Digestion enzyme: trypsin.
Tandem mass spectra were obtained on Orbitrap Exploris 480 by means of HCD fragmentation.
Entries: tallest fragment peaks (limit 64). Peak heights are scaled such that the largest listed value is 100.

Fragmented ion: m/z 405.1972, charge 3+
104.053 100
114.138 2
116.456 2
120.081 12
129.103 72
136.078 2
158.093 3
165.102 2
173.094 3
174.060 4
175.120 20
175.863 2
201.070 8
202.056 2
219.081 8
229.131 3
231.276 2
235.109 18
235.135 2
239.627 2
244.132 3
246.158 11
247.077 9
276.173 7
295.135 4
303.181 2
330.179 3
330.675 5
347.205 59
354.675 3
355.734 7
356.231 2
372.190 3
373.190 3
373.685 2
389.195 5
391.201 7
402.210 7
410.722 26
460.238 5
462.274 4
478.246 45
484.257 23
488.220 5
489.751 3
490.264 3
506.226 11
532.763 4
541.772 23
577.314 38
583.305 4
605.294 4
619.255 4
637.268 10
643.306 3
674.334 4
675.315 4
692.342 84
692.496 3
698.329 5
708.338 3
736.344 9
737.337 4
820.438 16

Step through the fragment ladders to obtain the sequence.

Converting the precursor at m/z 405.1972 (3+) to neutral mass gives 1212.570 Da.

From the C-terminus, the y series, with water plus one proton (19.018) as its origin:
y1 175.120: +156.102 = R
y2 246.158: +71.038 = A
y3 347.205: +101.047 = T
y4 478.246: +131.041 = M
y5 577.314: +99.068 = V
y6 692.342: +115.028 = D
y7 820.438: +128.096 = K
Mass difference, last y ion to MH+: 393.14 = a gap that this step does not resolve

The b-ion series, read from the N-terminus, with a start of 1.007 (one proton):
b2 247.077: +246.070 = a gap consistent with D + M
b? 637.268: +390.191 = a gap that this step does not resolve

Joining the ladders at b 247.077 and y 820.438: 147.07 = F

What the steps support is <gap 246.070>FKDVMTAR; they leave the rest open.

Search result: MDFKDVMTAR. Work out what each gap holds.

MD weighs 246.067, for the gap of 246.070.
Peptide mass: 1212.563 Da (calculated).

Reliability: 99%
Labelled peaks: 104.053 is imm M, 120.081 is imm F, 158.093 is y1-17, 165.102 is y3-18^2, 173.094 is internal TA, 175.120 is y1, 219.081 is a2, 229.131 is y2-17, 239.627 is y4^2, 244.132 is internal KD, 246.158 is y2, 247.077 is b2, 276.173 is internal FK, 330.179 is y3-17, 347.205 is y3, 391.201 is internal DFK, 402.210 is y7-17^2, 410.722 is y7^2, 460.238 is y4-18, 478.246 is y4, 484.257 is y8^2, 506.226 is internal DFKD, 532.763 is y9-18^2, 541.772 is y9^2, 577.314 is y5, 619.255 is b5-18, 637.268 is b5, 674.334 is y6-18, 675.315 is y6-17, 692.342 is y6, 820.438 is y7